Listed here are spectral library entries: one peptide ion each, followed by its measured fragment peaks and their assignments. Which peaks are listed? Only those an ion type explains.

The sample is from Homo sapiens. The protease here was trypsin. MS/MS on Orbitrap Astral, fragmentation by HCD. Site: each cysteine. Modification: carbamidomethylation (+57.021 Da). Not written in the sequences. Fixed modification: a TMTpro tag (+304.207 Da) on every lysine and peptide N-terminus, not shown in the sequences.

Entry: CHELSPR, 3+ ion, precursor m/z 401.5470
110.071	999	Imm-H
112.087	137	Imm-R-NH3
158.092	85	y1-NH3+
175.119	353	y1+
255.145	115	y2-NH3+
301.656	83	b2++
305.214	229	cleaved tag
342.177	66	y3-NH3+
359.204	104	y3+
366.176	116	b3++
395.541	102	prec-H2O+++
465.245	245	b1+
472.288	139	y4+
601.331	169	y5+
Confidence: almost certain

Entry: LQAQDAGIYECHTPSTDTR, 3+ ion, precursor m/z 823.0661
110.071	281	Imm-H
175.120	290	y1+
200.102	95	internal QA
244.091	142	internal QD
276.167	999	y2+
305.215	220	cleaved tag
418.298	152	b1+
546.355	479	b2+
617.393	214	b3+
658.320	100	y6-H2O+
675.282	129	y11-NH3++
676.325	653	y6+
745.449	169	b4+
860.475	270	b5+
914.435	273	y8+
988.533	440	b7+
1101.626	188	b8+
1264.675	101	b9+
1349.560	105	y11-NH3+
Confidence: almost certain